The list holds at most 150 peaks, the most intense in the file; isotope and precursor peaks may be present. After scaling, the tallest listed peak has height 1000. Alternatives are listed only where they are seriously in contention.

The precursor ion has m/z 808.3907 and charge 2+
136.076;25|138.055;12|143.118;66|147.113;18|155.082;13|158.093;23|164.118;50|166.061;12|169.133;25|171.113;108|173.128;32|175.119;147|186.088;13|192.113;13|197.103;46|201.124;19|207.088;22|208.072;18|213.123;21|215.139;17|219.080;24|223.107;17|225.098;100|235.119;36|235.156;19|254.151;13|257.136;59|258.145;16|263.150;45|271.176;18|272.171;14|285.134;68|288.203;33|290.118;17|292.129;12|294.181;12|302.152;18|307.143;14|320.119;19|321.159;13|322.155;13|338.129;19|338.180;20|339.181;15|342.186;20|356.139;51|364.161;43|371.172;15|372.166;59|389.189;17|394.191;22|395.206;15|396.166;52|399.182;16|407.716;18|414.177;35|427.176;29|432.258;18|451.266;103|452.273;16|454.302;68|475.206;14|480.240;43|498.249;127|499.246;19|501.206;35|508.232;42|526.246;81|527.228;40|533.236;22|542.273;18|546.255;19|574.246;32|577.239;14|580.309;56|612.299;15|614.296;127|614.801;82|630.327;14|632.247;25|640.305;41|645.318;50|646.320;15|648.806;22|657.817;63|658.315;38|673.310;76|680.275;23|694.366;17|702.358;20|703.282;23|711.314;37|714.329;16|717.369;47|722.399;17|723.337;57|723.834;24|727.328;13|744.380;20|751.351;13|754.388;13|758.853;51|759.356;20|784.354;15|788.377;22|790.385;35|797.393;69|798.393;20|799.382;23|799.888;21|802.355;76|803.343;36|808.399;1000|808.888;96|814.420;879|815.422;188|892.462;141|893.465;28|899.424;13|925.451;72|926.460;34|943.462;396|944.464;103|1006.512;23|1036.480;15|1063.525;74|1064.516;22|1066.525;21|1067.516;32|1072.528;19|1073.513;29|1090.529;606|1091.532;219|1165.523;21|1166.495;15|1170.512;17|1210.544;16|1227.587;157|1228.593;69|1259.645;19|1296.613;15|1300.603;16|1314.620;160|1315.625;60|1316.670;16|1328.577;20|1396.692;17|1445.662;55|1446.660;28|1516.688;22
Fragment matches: 814.420 y6, 1090.529 y8, 943.462 y7, 1091.532 y8 13C, 815.422 y6 13C, 1314.620 y10, 1227.587 y9, 175.119 y1, 498.249 a5, 614.296 y9^2, 171.113 b2, 451.266 y3, 944.464 y7 13C, 225.098 int. SH, 614.801 y9^2 13C, 526.246 b5, 802.355 b7, 673.310 b6, 925.451 y7-H2O, 1228.593 y9 13C, 797.393 y6-NH3, 285.134 int. HF, 143.118 a2, 657.817 y10^2, 1315.625 y10 13C, 372.166 int. SHF, 723.337 y11^2, 580.309 y4, 1445.662 y11, 396.166 int. HFE-H2O, 356.139 int. MSH, 758.853 y12^2, 645.318 a6, 717.369 y5, 197.103 int. SH-CO, 364.161 int. EPH, 508.232 b5-H2O, 640.305 int. PHEYI, 527.228 int. PHEY, 658.315 y10^2 13C, 235.119 int. PH, 414.177 int. HFE, 501.206 int. SHFE, 926.460 y7-H2O 13C, 288.203 y2, 574.246 b10-H2O^2, 427.176 int. AMSH, 1073.513 y8-NH3, 1446.660 y11 13C, 136.076 imm Y, 723.834 y11^2 13C, 219.080 int. MS, 799.382 precursor-H2O^2, 158.093 y1-NH3, 207.088 int. SH-H2O, 1516.688 y12, 648.806 y10-H2O^2, 1165.523 b10, 799.888 precursor-H2O^2 13C, 798.393 y6-NH3 13C, 759.356 y12^2 13C, 1328.577 b11, 338.129 int. MSH-H2O, 1072.528 y8-H2O, 271.176 y2-NH3, 302.152 b3, 407.716 y6^2, 290.118 int. AMS, 389.189 b4, 714.329 y11-H2O^2, 452.273 y3 13C, 784.354 b7-H2O, 1296.613 y10-H2O, 646.320 a6 13C, 371.172 b4-H2O
Proposed sequence: VAMSHFEPHEYIR
ID confidence: 0.99
Mods: none
Molecular formula: C73H106N20O20S
Calculated monoisotopic mass: 1614.7613 Da
Precursor error: +3.4 ppm
Intensity explained: 67%
Cleavages seen: 12 of 12
Source protein: Aconitate hydratase, mitochondrial (ACO2, A0A6J2D1M8)
Protein positions: 32-44
Protein's organism: Zalophus californianus
Precursor neutral mass: 1614.767 Da

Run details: Sample organism: Zalophus californianus. Recorded for this sample: material: cerebrospinal fluid; setting: stranded animals in rehabilitation, collected post-mortem. The proteins were cleaved with trypsin. Measurements were performed with Orbitrap Fusion Lumos as the instrument.